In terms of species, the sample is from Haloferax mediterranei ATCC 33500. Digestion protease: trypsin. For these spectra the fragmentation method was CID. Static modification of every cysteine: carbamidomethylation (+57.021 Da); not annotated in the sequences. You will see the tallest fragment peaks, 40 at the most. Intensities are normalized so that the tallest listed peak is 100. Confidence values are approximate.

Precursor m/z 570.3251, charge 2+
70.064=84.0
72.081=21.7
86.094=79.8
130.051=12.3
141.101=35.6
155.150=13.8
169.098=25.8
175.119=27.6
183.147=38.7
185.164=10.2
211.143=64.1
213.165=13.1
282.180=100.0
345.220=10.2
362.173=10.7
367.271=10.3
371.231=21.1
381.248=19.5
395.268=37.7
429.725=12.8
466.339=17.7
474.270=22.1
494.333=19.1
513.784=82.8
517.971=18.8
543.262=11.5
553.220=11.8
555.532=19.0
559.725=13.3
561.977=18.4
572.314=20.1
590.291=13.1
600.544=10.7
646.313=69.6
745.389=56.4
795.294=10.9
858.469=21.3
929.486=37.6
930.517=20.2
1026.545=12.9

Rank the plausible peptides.
LPALVGDEVAR
Match confidence: 0.99

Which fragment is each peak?
Imm-P 70.064, Imm-V 72.081, Imm-L/I 86.094, int(PA-28) 141.101, int(PA) 169.098, y1 175.119, a2 183.147, b2 211.143, b3 282.180, y3 345.220, a4 367.271, int(PALV) 381.248, b4 395.268, a5 466.339, y4 474.270, b5 494.333, y10^2 513.784, y6 646.313, y7 745.389, y8 858.469, y10 1026.545

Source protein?
Enoyl-CoA hydratase (paaG, I3R4L1), residues 148 to 158.

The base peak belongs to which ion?
The identity of the m/z 282.180 peak is b3: the first 3 residues (LPA), charge 1+.